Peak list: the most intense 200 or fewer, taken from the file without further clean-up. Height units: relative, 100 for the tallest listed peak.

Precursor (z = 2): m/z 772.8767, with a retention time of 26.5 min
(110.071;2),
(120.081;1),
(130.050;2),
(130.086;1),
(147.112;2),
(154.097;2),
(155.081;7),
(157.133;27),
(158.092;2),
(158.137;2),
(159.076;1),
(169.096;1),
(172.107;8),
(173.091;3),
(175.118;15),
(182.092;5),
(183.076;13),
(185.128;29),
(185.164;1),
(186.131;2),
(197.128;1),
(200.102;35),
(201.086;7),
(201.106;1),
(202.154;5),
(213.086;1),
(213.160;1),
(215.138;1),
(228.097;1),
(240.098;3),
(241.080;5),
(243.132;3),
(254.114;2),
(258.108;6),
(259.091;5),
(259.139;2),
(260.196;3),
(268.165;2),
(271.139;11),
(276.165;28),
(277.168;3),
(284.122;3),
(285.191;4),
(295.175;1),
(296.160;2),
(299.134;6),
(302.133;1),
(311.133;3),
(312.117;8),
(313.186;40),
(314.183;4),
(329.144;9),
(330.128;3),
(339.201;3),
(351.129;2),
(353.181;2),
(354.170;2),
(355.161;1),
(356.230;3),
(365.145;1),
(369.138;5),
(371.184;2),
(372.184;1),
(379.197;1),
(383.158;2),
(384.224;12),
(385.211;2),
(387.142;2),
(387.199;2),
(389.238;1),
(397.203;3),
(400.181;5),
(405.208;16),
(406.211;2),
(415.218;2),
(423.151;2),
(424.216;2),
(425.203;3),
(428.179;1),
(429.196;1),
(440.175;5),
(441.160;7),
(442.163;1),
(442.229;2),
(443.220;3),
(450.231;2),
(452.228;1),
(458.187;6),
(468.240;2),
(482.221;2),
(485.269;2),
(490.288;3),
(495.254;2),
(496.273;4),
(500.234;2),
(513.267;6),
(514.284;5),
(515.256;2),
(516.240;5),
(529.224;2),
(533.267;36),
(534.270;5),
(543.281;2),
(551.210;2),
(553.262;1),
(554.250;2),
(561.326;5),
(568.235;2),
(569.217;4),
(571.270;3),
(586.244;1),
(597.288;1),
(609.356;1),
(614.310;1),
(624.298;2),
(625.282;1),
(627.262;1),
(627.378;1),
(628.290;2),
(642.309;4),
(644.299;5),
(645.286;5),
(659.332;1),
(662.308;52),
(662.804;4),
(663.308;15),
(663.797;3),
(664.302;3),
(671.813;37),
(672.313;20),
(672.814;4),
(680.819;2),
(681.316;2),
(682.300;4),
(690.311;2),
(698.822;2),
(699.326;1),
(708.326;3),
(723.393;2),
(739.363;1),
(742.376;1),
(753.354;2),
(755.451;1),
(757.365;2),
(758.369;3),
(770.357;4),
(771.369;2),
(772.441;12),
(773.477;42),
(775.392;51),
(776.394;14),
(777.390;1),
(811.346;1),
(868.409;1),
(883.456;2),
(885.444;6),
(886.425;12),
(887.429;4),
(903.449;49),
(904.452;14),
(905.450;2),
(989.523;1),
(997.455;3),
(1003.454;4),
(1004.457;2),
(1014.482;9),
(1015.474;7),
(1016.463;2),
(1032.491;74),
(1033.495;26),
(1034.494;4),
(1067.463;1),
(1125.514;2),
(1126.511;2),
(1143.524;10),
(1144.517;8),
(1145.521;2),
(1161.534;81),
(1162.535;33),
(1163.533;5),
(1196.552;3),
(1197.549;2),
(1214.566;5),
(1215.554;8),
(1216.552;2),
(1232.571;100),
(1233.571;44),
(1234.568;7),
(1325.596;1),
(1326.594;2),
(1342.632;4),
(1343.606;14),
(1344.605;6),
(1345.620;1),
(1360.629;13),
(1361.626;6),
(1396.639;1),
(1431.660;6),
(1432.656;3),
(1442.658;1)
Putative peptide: LAQAEEQLEQETR
Estimated probability: 0.99
Calculated mass: 1543.7478 Da
Backbone bonds with an ion: 12 of 12
Protein's organism: Homo sapiens
Measured neutral mass: 1543.739 Da
Order not shown by the fragments: none
Peak identities:
175.12	y1 +R
276.17	y2 +T
405.21	y3 +E
533.27	y4 +Q
662.31	y5 +E
775.39	y6 +L
903.45	y7 +Q
452.23	y7^2
1032.49	y8 +E
1161.53	y9 +E
1232.57	y10 +A
1360.63	y11 +Q
680.82	y11^2
1431.66	y12 +A
185.13	b2 +LA
313.19	b3 +Q
384.22	b4 +A
513.27	b5 +E
642.31	b6 +E
883.46	b8 +QL
158.09	y1-NH3
259.14	y2-NH3
387.20	y3-H2O
515.26	y4-H2O
516.24	y4-NH3
644.30	y5-H2O
645.29	y5-NH3
758.37	y6-NH3
379.20	y6-H2O^2
885.44	y7-H2O
886.43	y7-NH3
443.22	y7-H2O^2
1014.48	y8-H2O
1143.52	y9-H2O
1214.57	y10-H2O
1215.55	y10-NH3
1343.61	y11-NH3
671.81	y11-H2O^2
295.18	b3-H2O
296.16	b3-NH3
495.25	b5-H2O
624.30	b6-H2O
625.28	b6-NH3
157.13	a2
285.19	a3
356.23	a4
485.27	a5
614.31	a6
172.11	int(AQ-CO)
173.09	int(AE-CO)
183.08	int(AE-H2O)
200.10	int(AQ)
201.09	int(AE)
215.14	int(LE-CO)
240.10	int(EQ-H2O)
241.08	int(EE-H2O)
243.13	int(LE)
258.11	int(EQ)
259.09	int(EE)
271.14	int(AQA)
311.13	int(QAE-H2O)
312.12	int(AEE-H2O)
329.14	int(QAE)
330.13	int(AEE)
400.18	int(AQAE)
458.19	int(QAEE)
500.23	int(EEQL)
158.14	a2 M+1
186.13	b2 M+1
201.11	int(AQ) M+1
277.17	y2 M+1
406.21	y3 M+1
534.27	y4 M+1
663.31	y5 M+1
672.31	y11-H2O^2 M+1
672.81	y11-H2O^2 M+2
681.32	y11^2 M+1
776.39	y6 M+1
887.43	y7-NH3 M+1
904.45	y7 M+1
905.45	y7 M+2
1033.50	y8 M+1
1034.49	y8 M+2
1162.54	y9 M+1
1163.53	y9 M+2
1216.55	y10-NH3 M+1
1233.57	y10 M+1
1234.57	y10 M+2
1344.61	y11-NH3 M+1
1345.62	y11-NH3 M+2
1361.63	y11 M+1
1432.66	y12 M+1

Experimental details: The origin of the sample is Homo sapiens. Protease used: trypsin. Precursors were fragmented using HCD; instrument: Orbitrap Exploris 480.